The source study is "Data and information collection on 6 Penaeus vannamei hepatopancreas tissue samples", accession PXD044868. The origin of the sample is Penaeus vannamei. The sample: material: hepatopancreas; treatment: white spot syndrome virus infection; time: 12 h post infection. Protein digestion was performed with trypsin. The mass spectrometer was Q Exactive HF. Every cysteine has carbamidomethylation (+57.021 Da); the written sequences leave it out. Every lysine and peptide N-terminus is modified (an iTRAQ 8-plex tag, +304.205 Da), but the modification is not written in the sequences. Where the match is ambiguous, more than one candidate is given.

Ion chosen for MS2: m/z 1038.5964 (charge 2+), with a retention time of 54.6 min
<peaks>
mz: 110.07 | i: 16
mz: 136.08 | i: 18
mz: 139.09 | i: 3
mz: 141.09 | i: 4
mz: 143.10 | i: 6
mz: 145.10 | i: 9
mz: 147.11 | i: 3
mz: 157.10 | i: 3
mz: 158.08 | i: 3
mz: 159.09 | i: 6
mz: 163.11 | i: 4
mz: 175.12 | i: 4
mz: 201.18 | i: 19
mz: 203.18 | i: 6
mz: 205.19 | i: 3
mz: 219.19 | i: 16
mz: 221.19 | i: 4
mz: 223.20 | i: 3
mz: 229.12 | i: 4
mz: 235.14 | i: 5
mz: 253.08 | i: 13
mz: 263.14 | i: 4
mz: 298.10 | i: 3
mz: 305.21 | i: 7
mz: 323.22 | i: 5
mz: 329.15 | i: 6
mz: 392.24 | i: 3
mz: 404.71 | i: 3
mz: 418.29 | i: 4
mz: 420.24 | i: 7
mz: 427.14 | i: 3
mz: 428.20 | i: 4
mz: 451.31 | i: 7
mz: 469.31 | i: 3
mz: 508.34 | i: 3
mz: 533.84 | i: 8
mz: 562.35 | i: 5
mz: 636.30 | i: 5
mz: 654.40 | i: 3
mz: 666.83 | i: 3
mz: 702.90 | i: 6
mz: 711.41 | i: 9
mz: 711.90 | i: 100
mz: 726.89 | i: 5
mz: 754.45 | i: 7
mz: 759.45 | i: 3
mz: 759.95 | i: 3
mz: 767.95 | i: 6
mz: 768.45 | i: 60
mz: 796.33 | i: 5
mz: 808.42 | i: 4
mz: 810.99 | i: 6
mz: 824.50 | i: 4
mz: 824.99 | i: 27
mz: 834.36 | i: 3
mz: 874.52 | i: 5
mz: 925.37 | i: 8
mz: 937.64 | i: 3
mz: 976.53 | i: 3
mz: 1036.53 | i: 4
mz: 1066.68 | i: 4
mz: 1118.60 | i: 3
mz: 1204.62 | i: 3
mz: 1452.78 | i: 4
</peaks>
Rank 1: SKLEGPSDLIVYF
Conf.: firm
Modified residues: only the fixed ones; Chemical formula: C83[13C]14H154N20[15N]2O27; Theoretical neutral mass: 2075.1764 Da; Mass error: +0.9 ppm; Intensity explained: 49%; Cleavages seen: 7 of 12; Protein match: Basement membrane-specific heparan sulfate proteoglycan core protein (C7M84_024880, A0A3R7MHL2); Residues: 394-406; Order taken from the database: K2-L3, G5-D8, Y12-F13
Ions assigned:
711.90,b8++
768.45,b9++
824.99,b10++
136.08,imm(Y)
702.90,b8-H2O++
329.15,y2
235.14,internal VY-CO
874.52,b11++
1066.68,b4
263.14,internal VY
229.12,internal DL
759.95,b9-NH3++
392.24,b1
759.45,b9-H2O++
654.40,y5
937.64,b3